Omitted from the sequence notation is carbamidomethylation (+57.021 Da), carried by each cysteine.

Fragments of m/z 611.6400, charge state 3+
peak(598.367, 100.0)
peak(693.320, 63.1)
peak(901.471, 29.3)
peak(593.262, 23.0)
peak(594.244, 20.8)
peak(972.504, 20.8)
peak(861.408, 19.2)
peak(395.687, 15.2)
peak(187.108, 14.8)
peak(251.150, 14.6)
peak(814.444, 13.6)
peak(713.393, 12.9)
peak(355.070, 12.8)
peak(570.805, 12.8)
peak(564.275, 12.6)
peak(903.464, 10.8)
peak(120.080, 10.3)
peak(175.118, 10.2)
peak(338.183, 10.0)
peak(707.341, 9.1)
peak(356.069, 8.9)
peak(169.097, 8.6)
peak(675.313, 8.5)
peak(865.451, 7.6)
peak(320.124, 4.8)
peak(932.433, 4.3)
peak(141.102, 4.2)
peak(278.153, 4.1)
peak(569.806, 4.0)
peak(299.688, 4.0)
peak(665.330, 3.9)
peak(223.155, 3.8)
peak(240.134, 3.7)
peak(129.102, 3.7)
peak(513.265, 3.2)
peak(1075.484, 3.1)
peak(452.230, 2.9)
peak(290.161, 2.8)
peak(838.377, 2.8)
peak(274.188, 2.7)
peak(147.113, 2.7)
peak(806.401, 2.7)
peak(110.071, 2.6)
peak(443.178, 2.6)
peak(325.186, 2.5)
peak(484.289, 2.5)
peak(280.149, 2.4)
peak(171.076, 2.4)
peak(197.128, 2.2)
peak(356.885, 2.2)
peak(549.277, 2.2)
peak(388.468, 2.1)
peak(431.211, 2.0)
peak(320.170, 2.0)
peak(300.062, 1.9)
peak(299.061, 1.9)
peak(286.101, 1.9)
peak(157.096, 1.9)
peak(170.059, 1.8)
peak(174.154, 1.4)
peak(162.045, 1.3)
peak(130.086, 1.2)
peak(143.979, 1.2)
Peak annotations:
mz,ion
175.12,y1
274.19,y2
598.37,y5
299.69,y5^2+
713.39,y6
814.44,y7
901.47,y8
972.50,y9
570.81,y11^2+
251.15,b2
338.18,b3
564.28,b5
693.32,b6
395.69,b7^2+
861.41,b8
431.21,b8^2+
932.43,b9
484.29,y4-NH3
513.27,y10-H2O^2+
320.17,b3-H2O
675.31,b6-H2O
223.16,a2
141.10,internal PA-CO
169.10,internal PA
240.13,internal PAA
325.19,internal PNI
443.18,internal SPEE
110.07,imm H
Potential peptides:
- HLSPEEPAASTDPNIVR (90%)
Modified residues: none; Calculated monoisotopic mass: 1831.9064 Da; Precursor error: -4.5 ppm; Intensity explained: 68%; Bonds covered: 12 of 16; Species: Homo sapiens

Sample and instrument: Taxon: Homo sapiens. Fragmentation = HCD.